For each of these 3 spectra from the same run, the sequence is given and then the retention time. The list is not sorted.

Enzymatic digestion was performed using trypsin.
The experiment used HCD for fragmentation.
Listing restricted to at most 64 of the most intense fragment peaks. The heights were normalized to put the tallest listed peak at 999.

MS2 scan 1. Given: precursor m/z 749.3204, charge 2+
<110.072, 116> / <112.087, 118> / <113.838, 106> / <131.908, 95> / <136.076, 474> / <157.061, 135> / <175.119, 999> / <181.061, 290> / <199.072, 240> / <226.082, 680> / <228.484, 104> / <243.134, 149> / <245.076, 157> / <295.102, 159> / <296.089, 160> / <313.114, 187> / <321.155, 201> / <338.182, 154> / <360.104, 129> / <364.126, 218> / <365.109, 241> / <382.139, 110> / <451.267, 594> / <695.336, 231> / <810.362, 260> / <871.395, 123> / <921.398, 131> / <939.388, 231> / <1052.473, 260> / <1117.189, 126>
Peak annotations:
m/z 175.119: y1 +R
m/z 338.182: y2 +Y
m/z 451.267: y3 +L
m/z 695.336: y5 +ED
m/z 810.362: y6 +D
m/z 321.155: y2-NH3
m/z 921.398: y7-H2O
m/z 226.082: b2-H2O
m/z 313.114: b3-H2O
m/z 243.134: internal LE
m/z 245.076: internal ED
m/z 360.104: internal DED
m/z 112.087: imm. R-NH3
m/z 136.076: imm. Y
Call: ENSDLEDEDLYR (prob. 0.99)
RT (min): 31.7

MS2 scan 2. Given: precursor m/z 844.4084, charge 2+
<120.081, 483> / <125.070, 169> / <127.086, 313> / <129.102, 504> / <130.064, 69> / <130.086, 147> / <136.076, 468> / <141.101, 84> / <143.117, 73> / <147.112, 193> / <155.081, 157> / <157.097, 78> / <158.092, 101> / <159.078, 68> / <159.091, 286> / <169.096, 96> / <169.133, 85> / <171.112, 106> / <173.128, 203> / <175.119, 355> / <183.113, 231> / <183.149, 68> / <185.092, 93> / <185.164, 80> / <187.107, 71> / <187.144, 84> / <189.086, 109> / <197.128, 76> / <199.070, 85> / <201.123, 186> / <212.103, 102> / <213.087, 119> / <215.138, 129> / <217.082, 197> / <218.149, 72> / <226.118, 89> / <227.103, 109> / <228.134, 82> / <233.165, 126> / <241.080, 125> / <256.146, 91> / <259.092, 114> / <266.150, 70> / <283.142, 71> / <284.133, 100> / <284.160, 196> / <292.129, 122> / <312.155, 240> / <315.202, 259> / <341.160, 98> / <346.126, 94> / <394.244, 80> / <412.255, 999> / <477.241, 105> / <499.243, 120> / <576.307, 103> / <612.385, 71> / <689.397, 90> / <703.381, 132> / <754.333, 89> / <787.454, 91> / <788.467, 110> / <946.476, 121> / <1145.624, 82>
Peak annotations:
m/z 147.112: y1 +K
m/z 218.149: y2 +A
m/z 315.202: y3 +P
m/z 412.255: y4 +P
m/z 703.381: y6 +YQ
m/z 946.476: y8 +GW
m/z 201.123: b2 +IS
m/z 129.102: y1-H2O
m/z 130.086: y1-NH3
m/z 394.244: y4-H2O
m/z 183.113: b2-H2O
m/z 312.155: b3-H2O
m/z 173.128: a2
m/z 266.150: internal PPA
m/z 341.160: internal PWG
m/z 346.126: internal SEE
m/z 136.076: imm. Y
m/z 159.091: imm. W
Call: ISEEPWGWYQPPAK (prob. 0.99)
RT (min): 52.0

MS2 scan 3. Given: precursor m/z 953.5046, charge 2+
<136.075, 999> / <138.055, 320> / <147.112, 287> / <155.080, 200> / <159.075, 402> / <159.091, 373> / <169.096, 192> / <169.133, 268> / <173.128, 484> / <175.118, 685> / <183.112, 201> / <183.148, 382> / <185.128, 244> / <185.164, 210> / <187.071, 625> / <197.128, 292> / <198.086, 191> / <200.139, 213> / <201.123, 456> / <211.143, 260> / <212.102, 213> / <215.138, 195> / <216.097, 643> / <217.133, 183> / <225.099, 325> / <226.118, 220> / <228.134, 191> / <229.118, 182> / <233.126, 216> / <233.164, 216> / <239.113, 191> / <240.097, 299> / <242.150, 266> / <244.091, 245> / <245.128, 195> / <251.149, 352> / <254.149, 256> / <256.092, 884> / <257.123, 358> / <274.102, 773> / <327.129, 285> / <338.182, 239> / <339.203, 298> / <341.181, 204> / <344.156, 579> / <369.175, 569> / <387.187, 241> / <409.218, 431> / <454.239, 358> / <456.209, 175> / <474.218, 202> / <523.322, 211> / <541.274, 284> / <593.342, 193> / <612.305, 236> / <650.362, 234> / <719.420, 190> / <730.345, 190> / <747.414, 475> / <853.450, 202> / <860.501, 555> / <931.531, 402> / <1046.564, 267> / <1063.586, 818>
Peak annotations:
m/z 454.239: y4
m/z 541.274: y5 +S
m/z 612.305: y6 +A
m/z 853.450: y9 +GAL
m/z 1063.586: y11 +PI
m/z 187.071: b2 +DA
m/z 274.102: b3 +S
m/z 387.187: b4 +L
m/z 474.218: b5 +S
m/z 1046.564: y11-NH3
m/z 256.092: b3-H2O
m/z 369.175: b4-H2O
m/z 456.209: b5-H2O
m/z 159.075: a2
m/z 242.150: internal IGA
m/z 338.182: internal SHL
m/z 339.203: internal QIP
m/z 344.156: internal SQQ
m/z 409.218: internal LASH
m/z 523.322: internal PIGALA
Call: DASLSQQIPIGALASHLAN (prob. 0.99)
RT (min): 63.4